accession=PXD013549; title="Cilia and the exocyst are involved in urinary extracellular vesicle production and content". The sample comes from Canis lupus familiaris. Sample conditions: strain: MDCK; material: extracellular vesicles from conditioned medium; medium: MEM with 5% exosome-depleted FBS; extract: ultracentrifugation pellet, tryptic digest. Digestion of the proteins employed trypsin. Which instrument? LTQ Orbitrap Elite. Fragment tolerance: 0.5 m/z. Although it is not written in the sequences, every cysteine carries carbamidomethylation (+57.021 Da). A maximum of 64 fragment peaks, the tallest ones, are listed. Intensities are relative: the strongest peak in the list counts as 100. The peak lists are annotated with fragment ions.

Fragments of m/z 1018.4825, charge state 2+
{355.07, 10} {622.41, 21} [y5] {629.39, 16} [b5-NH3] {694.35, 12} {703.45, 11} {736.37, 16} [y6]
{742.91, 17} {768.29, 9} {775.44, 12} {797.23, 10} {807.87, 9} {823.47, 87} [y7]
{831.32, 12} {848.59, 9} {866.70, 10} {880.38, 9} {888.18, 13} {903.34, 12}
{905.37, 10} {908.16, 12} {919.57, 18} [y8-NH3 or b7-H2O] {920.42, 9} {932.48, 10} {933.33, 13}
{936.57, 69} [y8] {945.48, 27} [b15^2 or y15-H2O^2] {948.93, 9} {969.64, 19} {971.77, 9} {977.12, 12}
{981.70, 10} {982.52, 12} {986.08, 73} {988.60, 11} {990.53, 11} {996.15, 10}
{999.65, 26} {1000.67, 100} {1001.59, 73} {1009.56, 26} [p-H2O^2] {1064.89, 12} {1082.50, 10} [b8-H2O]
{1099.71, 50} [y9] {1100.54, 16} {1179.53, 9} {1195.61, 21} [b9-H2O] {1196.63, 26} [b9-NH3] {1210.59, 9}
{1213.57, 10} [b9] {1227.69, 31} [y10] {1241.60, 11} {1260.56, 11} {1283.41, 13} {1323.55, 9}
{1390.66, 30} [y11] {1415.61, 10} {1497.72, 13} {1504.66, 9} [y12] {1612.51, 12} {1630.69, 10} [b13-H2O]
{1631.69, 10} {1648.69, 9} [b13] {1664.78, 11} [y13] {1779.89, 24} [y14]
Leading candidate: QKDCNYQYISNSFQIK
Reliability: 99%
Monoisotopic mass: 2034.9469 Da | Error: +1.7 ppm | Share of listed intensity explained: 42% | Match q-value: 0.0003 | Precursor neutral mass: 2034.950 Da